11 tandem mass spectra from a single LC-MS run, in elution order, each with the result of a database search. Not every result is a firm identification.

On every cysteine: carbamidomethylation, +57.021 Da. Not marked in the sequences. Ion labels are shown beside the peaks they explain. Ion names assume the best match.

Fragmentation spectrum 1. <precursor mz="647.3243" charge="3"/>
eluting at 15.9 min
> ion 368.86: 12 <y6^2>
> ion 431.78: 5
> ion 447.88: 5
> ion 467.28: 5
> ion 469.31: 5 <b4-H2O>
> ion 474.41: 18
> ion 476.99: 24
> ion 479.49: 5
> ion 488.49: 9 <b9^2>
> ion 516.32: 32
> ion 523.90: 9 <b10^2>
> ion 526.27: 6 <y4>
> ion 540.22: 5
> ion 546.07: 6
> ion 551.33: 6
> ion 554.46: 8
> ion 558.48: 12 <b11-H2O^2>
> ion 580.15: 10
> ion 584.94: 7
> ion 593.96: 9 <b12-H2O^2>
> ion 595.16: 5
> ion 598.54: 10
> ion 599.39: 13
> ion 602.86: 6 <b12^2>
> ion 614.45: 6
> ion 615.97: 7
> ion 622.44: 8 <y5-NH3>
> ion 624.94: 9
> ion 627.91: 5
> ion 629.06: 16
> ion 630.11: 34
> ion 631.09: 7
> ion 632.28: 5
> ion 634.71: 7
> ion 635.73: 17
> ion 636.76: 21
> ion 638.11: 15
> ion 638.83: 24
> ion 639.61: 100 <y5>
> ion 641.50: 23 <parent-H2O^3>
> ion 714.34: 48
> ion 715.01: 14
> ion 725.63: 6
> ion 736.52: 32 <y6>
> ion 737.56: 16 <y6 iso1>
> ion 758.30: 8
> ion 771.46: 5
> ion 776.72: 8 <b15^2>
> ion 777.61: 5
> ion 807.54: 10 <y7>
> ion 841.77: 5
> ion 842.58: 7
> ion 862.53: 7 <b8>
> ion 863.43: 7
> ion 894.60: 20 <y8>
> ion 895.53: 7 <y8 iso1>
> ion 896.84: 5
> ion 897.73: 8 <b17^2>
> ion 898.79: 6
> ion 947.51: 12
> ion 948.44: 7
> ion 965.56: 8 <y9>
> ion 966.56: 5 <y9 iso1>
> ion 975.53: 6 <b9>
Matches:
1. RICGTGGCLASAPLHQNK [confident, 99%]

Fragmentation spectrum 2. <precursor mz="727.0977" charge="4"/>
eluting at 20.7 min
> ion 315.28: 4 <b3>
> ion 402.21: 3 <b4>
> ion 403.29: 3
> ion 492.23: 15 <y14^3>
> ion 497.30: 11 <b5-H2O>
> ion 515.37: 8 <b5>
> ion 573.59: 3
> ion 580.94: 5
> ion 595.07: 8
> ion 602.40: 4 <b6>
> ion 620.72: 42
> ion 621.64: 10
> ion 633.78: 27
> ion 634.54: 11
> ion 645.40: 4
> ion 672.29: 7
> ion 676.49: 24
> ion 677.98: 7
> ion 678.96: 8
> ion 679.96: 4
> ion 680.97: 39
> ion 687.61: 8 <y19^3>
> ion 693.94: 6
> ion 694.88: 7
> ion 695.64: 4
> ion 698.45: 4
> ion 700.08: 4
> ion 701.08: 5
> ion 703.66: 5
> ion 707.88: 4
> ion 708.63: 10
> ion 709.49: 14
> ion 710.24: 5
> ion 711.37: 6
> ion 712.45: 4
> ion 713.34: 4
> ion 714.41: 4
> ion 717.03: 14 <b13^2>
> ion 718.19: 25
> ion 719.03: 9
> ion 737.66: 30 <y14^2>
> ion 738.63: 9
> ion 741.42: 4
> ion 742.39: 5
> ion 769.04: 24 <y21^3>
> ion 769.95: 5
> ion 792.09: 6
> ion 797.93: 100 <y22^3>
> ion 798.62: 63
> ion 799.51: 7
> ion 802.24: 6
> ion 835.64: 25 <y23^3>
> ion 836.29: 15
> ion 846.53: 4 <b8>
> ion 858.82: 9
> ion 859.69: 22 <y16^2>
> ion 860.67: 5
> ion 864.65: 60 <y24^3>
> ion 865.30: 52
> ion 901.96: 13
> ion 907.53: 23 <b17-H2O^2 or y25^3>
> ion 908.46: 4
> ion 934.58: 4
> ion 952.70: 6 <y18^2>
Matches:
1. DAQSLSEDRGEDEPSSQPVTSQTVSKK [probable, 90%]

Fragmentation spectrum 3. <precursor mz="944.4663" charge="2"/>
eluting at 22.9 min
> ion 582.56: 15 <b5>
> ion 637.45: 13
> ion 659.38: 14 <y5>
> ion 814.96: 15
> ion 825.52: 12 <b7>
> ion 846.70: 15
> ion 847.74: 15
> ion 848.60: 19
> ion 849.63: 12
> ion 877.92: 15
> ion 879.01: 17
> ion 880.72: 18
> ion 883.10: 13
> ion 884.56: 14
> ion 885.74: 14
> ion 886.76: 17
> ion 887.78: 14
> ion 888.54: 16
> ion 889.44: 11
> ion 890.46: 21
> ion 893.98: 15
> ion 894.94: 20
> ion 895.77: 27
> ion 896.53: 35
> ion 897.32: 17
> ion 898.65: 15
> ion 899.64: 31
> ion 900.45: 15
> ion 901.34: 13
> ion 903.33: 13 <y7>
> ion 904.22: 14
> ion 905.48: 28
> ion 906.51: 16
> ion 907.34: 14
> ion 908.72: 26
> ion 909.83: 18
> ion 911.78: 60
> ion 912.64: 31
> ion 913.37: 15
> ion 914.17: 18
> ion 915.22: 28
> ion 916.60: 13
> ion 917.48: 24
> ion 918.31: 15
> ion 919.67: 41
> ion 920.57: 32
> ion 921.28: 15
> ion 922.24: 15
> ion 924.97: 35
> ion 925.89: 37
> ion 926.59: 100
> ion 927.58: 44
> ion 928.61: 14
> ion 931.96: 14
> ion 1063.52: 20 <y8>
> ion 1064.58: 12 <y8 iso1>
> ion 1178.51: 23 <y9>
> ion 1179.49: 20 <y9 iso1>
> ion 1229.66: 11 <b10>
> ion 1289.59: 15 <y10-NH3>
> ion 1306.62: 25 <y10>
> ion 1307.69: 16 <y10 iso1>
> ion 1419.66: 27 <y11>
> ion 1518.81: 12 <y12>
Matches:
1. LKQVIQDCEDENIQR [confident, 99%]

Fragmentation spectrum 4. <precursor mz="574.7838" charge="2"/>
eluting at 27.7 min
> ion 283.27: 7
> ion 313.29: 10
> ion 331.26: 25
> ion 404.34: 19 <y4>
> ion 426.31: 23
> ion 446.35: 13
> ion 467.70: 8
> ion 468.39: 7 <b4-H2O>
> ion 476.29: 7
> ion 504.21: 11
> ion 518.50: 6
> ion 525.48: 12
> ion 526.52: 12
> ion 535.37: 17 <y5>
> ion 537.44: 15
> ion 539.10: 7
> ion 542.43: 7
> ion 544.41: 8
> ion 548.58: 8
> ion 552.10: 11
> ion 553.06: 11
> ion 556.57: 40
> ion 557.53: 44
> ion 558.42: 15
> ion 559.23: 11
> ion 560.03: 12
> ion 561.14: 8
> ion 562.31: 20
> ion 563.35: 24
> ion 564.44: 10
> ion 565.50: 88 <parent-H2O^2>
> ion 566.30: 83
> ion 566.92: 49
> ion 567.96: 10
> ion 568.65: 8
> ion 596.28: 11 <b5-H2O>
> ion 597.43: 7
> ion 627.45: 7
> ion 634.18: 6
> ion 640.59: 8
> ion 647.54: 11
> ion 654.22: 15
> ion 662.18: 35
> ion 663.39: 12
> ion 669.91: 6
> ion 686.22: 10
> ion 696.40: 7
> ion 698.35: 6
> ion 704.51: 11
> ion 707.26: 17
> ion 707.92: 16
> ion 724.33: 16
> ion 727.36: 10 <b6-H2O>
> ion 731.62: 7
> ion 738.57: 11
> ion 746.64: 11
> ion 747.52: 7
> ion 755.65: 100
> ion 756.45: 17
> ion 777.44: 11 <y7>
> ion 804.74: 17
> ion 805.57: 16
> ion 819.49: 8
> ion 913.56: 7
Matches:
1. ELENQMGSLK [probable, 90%]

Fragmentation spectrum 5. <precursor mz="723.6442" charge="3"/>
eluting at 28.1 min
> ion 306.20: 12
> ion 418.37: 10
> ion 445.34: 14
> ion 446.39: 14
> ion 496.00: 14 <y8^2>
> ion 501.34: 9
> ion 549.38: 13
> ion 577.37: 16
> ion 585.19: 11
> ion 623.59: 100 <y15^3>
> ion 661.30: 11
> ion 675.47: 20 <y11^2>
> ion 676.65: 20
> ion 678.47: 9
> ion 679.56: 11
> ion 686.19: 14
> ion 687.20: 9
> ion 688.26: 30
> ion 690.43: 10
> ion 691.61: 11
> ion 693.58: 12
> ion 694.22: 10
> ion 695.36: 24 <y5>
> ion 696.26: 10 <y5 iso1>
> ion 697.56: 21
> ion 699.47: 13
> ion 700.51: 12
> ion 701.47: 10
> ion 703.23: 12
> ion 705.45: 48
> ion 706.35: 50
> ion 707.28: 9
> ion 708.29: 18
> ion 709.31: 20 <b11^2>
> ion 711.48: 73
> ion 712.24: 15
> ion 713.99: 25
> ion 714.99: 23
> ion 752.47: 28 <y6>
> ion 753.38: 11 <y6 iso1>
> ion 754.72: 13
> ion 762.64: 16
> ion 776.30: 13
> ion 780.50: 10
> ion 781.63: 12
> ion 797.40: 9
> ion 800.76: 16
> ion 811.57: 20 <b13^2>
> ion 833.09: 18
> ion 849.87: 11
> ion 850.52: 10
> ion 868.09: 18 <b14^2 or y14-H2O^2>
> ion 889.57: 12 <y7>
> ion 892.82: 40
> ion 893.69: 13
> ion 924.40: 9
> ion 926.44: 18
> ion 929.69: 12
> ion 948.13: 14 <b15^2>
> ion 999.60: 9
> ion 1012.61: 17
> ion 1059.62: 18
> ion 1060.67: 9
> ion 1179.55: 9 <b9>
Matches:
1. WDDRSCTEETHGFICQK [probable, 90%]

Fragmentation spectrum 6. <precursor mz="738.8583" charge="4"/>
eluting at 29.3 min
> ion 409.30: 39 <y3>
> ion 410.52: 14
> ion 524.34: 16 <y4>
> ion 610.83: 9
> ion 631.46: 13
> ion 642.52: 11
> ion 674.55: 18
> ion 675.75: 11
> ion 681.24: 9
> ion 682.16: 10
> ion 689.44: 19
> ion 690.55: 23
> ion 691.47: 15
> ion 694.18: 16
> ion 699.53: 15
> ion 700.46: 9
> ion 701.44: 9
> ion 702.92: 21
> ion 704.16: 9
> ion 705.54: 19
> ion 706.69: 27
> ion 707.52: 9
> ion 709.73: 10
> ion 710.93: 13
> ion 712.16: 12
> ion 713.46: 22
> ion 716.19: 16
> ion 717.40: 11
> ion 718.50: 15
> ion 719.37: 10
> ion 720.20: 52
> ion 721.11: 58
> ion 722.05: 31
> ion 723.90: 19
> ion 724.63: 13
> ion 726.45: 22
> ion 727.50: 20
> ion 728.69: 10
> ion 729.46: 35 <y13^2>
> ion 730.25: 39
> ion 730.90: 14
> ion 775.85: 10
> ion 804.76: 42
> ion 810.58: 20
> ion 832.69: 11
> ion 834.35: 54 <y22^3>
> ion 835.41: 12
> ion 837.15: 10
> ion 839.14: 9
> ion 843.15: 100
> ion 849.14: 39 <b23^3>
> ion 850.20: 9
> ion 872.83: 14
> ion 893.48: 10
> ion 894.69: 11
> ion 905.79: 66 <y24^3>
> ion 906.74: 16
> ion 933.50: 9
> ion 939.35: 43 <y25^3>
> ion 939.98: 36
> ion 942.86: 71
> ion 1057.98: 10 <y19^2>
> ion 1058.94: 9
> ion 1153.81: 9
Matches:
1. HTVDQTRPGAFERETVITMSGDDHPR [probable, 85%]

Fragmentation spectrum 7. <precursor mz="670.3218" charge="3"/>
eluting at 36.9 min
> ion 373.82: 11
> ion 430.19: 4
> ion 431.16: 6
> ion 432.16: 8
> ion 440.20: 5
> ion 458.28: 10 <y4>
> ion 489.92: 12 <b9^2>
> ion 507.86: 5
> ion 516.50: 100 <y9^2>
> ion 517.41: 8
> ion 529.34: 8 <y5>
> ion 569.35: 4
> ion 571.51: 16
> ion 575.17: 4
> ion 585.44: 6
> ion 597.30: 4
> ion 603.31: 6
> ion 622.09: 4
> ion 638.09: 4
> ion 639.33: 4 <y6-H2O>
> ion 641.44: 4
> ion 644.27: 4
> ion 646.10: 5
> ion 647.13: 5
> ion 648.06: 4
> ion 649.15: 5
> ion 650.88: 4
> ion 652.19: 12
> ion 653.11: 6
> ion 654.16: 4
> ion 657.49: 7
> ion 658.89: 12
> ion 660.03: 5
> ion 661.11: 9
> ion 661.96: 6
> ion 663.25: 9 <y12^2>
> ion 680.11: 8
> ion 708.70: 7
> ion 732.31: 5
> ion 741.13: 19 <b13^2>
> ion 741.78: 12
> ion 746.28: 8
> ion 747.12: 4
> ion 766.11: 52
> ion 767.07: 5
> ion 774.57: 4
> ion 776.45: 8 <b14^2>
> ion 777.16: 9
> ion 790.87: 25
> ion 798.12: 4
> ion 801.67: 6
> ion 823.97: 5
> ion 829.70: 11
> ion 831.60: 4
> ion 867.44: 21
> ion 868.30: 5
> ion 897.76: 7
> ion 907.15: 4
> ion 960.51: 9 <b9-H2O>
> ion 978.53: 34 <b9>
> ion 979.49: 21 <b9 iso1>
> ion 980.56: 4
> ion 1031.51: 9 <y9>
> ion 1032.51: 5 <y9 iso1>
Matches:
1. EGPHYTPPVPNYQAPEGR [probable, 90%]

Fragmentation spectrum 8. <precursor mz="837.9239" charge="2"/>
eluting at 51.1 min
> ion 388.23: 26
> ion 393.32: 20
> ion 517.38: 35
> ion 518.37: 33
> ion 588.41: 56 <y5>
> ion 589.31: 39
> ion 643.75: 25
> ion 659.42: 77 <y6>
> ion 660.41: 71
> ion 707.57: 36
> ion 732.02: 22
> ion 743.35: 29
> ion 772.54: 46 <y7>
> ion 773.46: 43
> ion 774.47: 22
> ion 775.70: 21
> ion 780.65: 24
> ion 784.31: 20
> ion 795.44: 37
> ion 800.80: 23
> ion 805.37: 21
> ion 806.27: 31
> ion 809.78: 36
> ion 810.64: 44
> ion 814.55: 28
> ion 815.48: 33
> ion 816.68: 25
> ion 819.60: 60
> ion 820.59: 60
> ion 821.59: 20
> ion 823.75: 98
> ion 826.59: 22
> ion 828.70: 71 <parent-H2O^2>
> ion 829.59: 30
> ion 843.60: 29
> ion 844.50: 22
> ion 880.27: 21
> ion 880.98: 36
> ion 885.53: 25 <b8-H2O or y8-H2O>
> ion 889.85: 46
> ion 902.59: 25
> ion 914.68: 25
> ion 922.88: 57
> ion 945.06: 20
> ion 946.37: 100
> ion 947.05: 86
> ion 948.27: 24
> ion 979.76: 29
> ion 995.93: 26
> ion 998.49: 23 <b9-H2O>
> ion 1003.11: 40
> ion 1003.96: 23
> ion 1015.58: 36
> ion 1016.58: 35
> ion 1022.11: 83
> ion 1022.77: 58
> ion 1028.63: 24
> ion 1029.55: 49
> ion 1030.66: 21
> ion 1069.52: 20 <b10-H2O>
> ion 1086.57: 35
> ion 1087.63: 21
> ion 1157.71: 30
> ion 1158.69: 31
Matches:
1. LLDTVDDMLANDIAR [possible, 60%]

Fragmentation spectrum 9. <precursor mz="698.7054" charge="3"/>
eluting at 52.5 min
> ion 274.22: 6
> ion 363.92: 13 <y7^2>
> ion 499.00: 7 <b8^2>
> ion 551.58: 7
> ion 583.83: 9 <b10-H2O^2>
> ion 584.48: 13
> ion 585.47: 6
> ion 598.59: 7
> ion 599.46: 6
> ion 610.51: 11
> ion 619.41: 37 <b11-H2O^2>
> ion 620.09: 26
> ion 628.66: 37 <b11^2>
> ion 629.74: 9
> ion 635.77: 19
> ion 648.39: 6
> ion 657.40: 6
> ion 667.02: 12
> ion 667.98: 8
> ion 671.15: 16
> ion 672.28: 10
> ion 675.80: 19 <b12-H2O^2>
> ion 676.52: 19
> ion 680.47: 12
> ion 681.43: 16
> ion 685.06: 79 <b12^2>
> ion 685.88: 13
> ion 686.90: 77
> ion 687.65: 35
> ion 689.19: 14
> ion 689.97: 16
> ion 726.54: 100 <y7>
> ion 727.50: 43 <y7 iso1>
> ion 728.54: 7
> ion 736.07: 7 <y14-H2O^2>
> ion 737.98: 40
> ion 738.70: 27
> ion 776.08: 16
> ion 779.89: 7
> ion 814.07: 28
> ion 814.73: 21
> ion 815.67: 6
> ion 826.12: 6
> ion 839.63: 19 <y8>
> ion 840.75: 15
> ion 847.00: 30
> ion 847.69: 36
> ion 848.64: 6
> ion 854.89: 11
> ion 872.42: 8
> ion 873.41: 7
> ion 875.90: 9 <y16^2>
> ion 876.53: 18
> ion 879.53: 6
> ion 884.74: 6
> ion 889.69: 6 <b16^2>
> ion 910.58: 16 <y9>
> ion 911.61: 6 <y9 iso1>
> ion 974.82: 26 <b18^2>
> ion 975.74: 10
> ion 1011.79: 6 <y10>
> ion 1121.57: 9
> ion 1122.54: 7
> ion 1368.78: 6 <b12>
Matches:
1. RSTCTINYSTALPLAQGIK [confident, 99%]

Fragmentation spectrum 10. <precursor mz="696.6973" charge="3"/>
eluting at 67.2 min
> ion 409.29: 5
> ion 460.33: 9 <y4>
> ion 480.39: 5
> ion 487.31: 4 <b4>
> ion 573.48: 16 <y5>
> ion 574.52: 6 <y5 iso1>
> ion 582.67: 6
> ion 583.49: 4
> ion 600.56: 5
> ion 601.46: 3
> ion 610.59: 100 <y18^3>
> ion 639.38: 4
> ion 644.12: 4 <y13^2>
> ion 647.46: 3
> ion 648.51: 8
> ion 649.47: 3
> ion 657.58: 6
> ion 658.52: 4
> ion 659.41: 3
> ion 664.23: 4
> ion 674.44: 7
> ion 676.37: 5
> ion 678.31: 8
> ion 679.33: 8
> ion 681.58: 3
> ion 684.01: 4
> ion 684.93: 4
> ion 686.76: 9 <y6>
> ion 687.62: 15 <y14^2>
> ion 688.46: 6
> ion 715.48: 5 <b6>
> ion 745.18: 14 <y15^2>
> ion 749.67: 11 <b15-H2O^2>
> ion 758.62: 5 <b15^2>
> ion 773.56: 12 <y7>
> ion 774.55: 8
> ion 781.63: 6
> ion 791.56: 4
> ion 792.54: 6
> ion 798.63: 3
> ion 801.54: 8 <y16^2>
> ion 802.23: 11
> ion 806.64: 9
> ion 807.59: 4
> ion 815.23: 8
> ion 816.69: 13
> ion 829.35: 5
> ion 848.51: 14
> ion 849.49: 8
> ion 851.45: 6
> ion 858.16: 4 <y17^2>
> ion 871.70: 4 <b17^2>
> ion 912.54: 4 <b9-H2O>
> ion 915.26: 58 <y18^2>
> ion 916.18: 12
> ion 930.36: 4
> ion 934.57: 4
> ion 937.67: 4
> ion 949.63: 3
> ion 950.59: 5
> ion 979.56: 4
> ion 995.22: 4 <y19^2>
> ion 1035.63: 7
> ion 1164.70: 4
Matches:
1. VCNLIDSGAKEGASILLDGR [confident, 99%]

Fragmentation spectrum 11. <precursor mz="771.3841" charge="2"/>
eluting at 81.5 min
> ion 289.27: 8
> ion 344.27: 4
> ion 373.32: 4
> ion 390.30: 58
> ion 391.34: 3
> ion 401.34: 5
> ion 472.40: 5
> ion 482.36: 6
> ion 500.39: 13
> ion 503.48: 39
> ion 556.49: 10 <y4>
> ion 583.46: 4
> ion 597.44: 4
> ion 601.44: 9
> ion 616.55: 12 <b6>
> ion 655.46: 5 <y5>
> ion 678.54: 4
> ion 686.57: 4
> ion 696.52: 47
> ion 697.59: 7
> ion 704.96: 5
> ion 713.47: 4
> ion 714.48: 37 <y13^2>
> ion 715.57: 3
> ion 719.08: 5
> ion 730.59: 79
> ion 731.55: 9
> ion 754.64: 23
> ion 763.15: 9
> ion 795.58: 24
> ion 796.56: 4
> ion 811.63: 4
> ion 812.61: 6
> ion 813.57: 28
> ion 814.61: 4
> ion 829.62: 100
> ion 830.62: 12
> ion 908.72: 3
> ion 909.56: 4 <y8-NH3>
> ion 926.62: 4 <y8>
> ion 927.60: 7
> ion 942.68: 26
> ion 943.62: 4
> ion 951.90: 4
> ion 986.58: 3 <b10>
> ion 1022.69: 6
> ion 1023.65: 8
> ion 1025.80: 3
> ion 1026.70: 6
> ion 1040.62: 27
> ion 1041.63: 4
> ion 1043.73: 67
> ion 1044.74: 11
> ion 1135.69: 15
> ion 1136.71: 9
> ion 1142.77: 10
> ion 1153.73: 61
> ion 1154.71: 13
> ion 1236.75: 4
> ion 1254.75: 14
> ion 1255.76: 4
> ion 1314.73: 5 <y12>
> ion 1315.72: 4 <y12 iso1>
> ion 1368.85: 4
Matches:
1. NLSDDASALVFFSR [possible, 55%]

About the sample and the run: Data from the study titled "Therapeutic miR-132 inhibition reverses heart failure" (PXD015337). Species sampled: Rattus norvegicus. Sample conditions: material: neonatal rat cardiomyocytes, membrane protein fraction. Digest: trypsin. Note that the instrument was Orbitrap Fusion Lumos. Fragments were measured at unit resolution, so match them within 0.5 m/z.